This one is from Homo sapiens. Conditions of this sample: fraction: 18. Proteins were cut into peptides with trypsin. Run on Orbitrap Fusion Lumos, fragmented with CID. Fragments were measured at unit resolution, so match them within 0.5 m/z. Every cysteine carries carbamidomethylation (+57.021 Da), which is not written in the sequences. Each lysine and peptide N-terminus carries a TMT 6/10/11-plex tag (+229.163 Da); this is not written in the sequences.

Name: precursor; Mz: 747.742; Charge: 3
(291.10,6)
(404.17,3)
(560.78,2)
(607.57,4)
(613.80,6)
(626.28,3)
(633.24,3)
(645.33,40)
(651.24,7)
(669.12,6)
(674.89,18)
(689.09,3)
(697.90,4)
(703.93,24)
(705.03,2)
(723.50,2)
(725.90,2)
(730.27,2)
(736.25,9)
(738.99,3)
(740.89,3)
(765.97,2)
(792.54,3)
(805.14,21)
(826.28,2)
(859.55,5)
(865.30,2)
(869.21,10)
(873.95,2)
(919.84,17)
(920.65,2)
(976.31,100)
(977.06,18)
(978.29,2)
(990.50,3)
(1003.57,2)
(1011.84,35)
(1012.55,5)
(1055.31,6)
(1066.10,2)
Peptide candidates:
1) VCNYVSWIKQTIASN | very high
Elemental formula: C95[13C]8H163N23[15N]2O28S
Calculated mass: 2240.2029 Da
Intensity explained: 65%
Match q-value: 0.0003
From protein: Serine protease 1 (PRSS1, P00760)
Species: Bos taurus
Residues the ladder does not order: V1-V5, W7-I8
Fragment assignments: 291.10 = y3, 404.17 = y4, 560.78 = b7-H2O^2+, 626.28 = b8^2+, 633.24 = y6, 645.33 = y9^2+, 689.09 = y10^2+, 805.14 = b9^2+, 865.30 = b5, 869.21 = b10^2+, 919.84 = b11^2+, 976.31 = b12^2+, 990.50 = y7, 1011.84 = b13^2+, 1055.31 = b14^2+